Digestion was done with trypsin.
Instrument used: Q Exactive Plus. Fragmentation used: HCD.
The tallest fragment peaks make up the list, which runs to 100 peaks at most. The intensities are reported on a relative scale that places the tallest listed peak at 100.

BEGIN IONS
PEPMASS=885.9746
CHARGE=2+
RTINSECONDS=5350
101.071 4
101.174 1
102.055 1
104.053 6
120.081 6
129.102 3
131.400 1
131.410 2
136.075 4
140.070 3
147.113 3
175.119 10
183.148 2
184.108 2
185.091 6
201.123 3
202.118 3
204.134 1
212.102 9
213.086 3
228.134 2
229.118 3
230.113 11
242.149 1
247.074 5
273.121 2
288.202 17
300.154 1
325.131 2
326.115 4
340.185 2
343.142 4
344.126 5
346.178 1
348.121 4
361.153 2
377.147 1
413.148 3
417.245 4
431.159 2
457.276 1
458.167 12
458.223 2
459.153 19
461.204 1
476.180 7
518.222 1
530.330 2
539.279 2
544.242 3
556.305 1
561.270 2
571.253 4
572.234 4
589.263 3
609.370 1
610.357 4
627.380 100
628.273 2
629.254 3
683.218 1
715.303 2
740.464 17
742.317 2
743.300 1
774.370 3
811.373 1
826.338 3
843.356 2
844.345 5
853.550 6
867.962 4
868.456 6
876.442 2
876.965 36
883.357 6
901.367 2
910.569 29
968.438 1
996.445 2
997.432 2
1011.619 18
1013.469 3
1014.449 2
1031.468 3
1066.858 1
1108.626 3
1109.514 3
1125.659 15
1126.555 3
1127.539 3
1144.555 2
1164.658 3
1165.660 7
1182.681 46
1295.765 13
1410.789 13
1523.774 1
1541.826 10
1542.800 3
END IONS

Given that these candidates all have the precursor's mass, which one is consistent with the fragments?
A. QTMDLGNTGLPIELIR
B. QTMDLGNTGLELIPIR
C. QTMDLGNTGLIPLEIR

QTMDLGNTGLIPLEIR, candidate C. Count the b and y ions that match: 17 for A, 16 for B and 19 for C.

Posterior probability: 99%
Assignments:
a1: 101.071
immonium E: 102.055
immonium M: 104.053
y1: 175.119
int. DL-CO: 201.123
a2: 202.118
b2-H2O: 212.102
b2-NH3: 213.086
int. DL: 229.118
b2: 230.113
int. MD: 247.074
int. GNT: 273.121
y2: 288.202
int. PLE: 340.185
b3-H2O: 343.142
b3-NH3: 344.126
int. TMD: 348.121
b3: 361.153
y3: 417.245
b4-H2O: 458.167
b4-NH3: 459.153
int. TMDL: 461.204
b4: 476.180
y4: 530.330
a5: 561.270
b5-H2O: 571.253
b5-NH3: 572.234
b5: 589.263
y5-H2O: 609.370
y5-NH3: 610.357
y5: 627.380
b6-H2O: 628.273
b6-NH3: 629.254
y6: 740.464
b7-H2O: 742.317
b7-NH3: 743.300
b8-H2O: 843.356
b8-NH3: 844.345
y7: 853.550
prec-H2O(2+): 876.965
b9-NH3: 901.367
y8: 910.569
y9: 1011.619
b10-H2O: 1013.469
b10-NH3: 1014.449
y10-NH3: 1108.626
y10: 1125.659
b11-H2O: 1126.555
b11-NH3: 1127.539
b11: 1144.555
y11-NH3: 1165.660
y11: 1182.681
y12: 1295.765
y13: 1410.789
y14: 1541.826